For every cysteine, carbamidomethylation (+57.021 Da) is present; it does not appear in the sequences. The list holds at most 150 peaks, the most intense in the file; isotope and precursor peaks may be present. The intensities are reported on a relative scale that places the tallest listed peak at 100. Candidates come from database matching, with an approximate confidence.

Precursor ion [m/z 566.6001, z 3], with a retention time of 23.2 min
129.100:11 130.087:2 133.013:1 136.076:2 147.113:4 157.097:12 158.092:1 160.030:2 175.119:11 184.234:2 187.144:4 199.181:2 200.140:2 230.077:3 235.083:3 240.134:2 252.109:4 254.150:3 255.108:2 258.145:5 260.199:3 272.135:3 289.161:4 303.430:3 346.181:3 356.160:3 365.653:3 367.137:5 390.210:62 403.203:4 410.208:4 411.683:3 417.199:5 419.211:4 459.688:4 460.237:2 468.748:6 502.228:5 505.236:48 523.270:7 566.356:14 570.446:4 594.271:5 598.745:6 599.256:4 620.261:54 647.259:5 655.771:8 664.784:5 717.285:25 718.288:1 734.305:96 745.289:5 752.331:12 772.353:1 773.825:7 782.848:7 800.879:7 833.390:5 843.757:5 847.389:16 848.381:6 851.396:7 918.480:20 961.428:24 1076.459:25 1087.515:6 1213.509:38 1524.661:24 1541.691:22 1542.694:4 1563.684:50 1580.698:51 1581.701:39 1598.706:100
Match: VGTLNHDNLNDDTNR (secure, 99%)
Formula: C67H108N24O28
Calculated mass: 1696.7765 Da
Precursor mass error: +1.2 ppm
Bond coverage: 13 of 14
Protein's organism: Plasmodium falciparum
Precursor neutral mass: 1696.778 Da
Stretches of unproven order: L4-N5
Assignments:
1598.71: y14
734.31: y6
390.21: y3
620.26: y5
1580.70: y14-H2O
505.24: y4
1581.70: y14-H2O 13C
1213.51: y10
1076.46: y9
717.29: y6-NH3
961.43: y8
1524.66: y13-NH3
1541.69: y13
847.39: y7
157.10: b2
175.12: y1
129.10: a2
655.77: y11-NH3++
851.40: b8
598.75: y10-NH3++
833.39: b8-H2O
367.14: int(NHD)
258.15: b3
417.20: b8-H2O++
289.16: y2
1542.69: y13 13C
252.11: int(NH)
230.08: int(DN)
272.14: y2-NH3
240.13: b3-H2O
158.09: y1-NH3
718.29: y6-NH3 13C

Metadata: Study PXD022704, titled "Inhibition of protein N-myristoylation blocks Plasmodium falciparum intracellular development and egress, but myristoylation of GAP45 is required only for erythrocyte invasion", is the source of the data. The specimen is from Plasmodium falciparum 3D7. The sample: strain: 3D7; material: schizont-stage parasites (saponin-lysed infected erythrocytes); treatment: vehicle (DMSO); time: 11 hours labelling, 34 to 45 hours post-invasion; medium: RPMI 1640 with Albumax II; extract: YnMyr-labelled proteins, neutravidin enriched. The proteins were cleaved with trypsin. Recorded on Q Exactive.